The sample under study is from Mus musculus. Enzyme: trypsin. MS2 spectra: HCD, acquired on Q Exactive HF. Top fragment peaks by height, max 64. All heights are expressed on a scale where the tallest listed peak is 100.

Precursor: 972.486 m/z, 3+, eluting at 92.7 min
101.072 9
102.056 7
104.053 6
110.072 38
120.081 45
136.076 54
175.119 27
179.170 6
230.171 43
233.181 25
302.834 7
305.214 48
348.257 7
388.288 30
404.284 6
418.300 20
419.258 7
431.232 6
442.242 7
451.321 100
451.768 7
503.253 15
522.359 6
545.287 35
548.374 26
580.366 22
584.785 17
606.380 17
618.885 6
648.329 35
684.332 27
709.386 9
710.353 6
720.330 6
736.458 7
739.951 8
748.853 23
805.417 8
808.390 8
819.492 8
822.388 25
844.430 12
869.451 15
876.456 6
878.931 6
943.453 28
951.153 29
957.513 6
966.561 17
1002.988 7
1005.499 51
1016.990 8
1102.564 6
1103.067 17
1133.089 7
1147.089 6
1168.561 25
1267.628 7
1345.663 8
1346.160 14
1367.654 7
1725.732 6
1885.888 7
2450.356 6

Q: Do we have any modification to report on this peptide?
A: Yes, as follows: a TMTpro tag on the N-terminus, oxidation on M15 and a TMTpro tag on K16.

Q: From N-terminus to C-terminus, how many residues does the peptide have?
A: 19 residues in total.

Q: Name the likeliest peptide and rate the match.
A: [TMTpro]-NNDGRIDYDEFLEFM[Oxidation]K[TMTpro]GVE, 0.99

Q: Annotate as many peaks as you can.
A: 736.46: y4 | 419.26: b1 | 648.33: b3 | 431.23: b5++ | 545.29: b7++ | 1367.65: b9 | 684.33: b9++ | 748.85: b10++ | 822.39: b11++ | 878.93: b12++ | 1885.89: b13 | 943.45: b13++ | 1016.99: b14++ | 819.49: y5-CH4SO | 966.56: y6-CH4SO | 844.43: b5-NH3 | 957.51: b6-NH3 | 951.15: precursor-CH4SO+++ | 442.24: internal DGRI | 102.06: imm E | 104.05: imm M | 120.08: imm F | 136.08: imm Y | 305.21: intact tag

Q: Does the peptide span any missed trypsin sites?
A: Count: 2. Location: after R5 and K16.